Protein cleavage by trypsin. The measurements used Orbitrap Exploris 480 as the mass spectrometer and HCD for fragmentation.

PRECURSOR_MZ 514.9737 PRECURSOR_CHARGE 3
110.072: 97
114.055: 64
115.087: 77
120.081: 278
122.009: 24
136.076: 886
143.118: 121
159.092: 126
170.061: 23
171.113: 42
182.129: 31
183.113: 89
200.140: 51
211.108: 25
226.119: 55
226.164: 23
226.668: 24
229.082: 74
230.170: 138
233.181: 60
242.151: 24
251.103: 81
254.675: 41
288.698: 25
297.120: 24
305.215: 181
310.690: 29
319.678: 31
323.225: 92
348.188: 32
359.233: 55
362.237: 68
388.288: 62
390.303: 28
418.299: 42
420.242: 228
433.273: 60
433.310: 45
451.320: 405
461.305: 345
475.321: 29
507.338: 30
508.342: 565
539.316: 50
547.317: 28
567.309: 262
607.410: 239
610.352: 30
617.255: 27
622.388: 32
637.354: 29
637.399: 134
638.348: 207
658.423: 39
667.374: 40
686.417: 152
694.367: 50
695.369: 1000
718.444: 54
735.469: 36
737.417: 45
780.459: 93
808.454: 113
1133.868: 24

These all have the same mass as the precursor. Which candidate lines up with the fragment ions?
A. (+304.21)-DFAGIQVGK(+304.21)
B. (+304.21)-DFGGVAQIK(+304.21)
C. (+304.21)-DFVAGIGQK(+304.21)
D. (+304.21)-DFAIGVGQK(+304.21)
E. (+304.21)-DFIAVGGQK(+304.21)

Answer: A
The b and y ions that match come to 11 for A, 4 for B, 5 for C, 7 for D and 4 for E.

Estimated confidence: near certain
Peak labels: 120.08 Imm-F | 143.12 GI-CO internal | 171.11 GI internal | 226.16 y1(2+) | 242.15 IQ internal | 254.68 y2(2+) | 305.22 intact tag | 420.24 b1 | 433.31 y1-H2O | 451.32 y1 | 508.34 y2 | 539.32 a2 | 567.31 b2 | 607.41 y3 | 610.35 a3 | 638.35 b3 | 667.37 a4 | 695.37 b4 | 718.44 y4-NH3 | 735.47 y4 | 780.46 a5 | 808.45 b5